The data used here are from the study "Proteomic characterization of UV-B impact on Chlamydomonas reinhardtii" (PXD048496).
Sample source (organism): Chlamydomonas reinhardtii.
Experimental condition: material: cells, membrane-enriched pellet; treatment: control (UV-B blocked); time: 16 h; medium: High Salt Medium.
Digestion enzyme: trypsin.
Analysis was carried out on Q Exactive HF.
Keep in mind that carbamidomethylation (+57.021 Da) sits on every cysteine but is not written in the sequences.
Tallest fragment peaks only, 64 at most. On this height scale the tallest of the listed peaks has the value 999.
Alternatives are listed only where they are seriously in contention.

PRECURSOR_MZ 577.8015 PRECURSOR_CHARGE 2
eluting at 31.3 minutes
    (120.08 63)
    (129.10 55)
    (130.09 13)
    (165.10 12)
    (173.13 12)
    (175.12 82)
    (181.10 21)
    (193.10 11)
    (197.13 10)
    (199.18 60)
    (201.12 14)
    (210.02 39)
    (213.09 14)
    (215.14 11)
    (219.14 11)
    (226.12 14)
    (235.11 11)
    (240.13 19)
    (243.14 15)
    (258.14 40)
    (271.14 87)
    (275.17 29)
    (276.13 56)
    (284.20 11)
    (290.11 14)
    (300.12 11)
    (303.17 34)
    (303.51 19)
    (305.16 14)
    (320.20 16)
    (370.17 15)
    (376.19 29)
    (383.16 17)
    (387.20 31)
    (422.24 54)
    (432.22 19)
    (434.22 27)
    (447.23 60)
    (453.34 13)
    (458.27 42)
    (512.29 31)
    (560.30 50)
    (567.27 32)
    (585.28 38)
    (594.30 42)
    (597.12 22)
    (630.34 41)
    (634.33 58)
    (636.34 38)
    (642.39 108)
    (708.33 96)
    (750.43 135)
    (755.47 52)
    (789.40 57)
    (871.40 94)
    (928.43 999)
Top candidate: LIGYNFASGGR (confident, 99%)
Modifications: none | Calculated mass: 1153.5880 Da | Precursor mass error: +0.4 ppm | Bond coverage: 7 of 10 | Protein match: Flagellar associated protein (CHLRE_12g487700v5, A0A2K3D2B3) | Protein positions: 707-717 | Taxon: Chlamydomonas reinhardtii | Neutral mass: 1153.588 Da
Fragment annotation:
    (120.08 63) "imm. F"
    (129.10 55) "unassigned"
    (130.09 13) "unassigned"
    (165.10 12) "unassigned"
    (173.13 12) "unassigned"
    (175.12 82) "y1"
    (181.10 21) "unassigned"
    (193.10 11) "unassigned"
    (197.13 10) "unassigned"
    (199.18 60) "a2"
    (201.12 14) "unassigned"
    (210.02 39) "unassigned"
    (213.09 14) "unassigned"
    (215.14 11) "unassigned"
    (219.14 11) "unassigned"
    (226.12 14) "unassigned"
    (235.11 11) "unassigned"
    (240.13 19) "unassigned"
    (243.14 15) "unassigned"
    (258.14 40) "unassigned"
    (271.14 87) "unassigned"
    (275.17 29) "unassigned"
    (276.13 56) "unassigned"
    (284.20 11) "b3"
    (290.11 14) "unassigned"
    (300.12 11) "unassigned"
    (303.17 34) "unassigned"
    (303.51 19) "unassigned"
    (305.16 14) "unassigned"
    (320.20 16) "unassigned"
    (370.17 15) "unassigned"
    (376.19 29) "y4"
    (383.16 17) "unassigned"
    (387.20 31) "unassigned"
    (422.24 54) "unassigned"
    (432.22 19) "unassigned"
    (434.22 27) "unassigned"
    (447.23 60) "y5"
    (453.34 13) "unassigned"
    (458.27 42) "unassigned"
    (512.29 31) "unassigned"
    (560.30 50) "unassigned"
    (567.27 32) "unassigned"
    (585.28 38) "unassigned"
    (594.30 42) "y6"
    (597.12 22) "unassigned"
    (630.34 41) "unassigned"
    (634.33 58) "unassigned"
    (636.34 38) "unassigned"
    (642.39 108) "unassigned"
    (708.33 96) "y7"
    (750.43 135) "unassigned"
    (755.47 52) "unassigned"
    (789.40 57) "unassigned"
    (871.40 94) "y8"
    (928.43 999) "y9"